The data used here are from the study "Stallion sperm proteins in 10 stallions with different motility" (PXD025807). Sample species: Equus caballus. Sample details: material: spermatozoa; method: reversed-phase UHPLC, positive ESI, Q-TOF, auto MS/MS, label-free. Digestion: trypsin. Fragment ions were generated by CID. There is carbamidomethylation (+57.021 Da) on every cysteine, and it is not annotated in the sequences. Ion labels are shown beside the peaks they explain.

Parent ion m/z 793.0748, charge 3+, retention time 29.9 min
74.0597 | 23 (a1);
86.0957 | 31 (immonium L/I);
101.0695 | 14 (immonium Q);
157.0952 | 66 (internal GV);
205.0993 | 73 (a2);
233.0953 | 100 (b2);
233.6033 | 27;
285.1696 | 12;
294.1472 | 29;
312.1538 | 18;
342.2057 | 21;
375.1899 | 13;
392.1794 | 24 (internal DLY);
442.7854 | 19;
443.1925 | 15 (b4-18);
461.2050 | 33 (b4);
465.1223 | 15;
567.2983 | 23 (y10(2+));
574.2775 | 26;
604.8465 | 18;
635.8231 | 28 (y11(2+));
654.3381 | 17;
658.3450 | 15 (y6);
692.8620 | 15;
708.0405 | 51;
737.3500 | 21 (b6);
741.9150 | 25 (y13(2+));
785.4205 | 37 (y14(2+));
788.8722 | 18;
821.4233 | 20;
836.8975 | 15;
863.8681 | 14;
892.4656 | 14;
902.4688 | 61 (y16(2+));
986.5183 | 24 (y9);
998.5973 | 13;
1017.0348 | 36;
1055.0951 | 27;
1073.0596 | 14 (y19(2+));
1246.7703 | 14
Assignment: TMLDLYASVIHFQSLPGVETR
Confidence: very high, 99%
Modified residues: none | Mass error: -5.1 ppm | Matched intensity: 58% | Cleavages seen: 10 of 20 | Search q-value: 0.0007 | Protein: Isopropylmalate dehydrogenase-like domain-containing protein (LOC102148971, A0A9L0TBQ5) | Position in protein: 133-153 | Precursor neutral mass: 2376.203 Da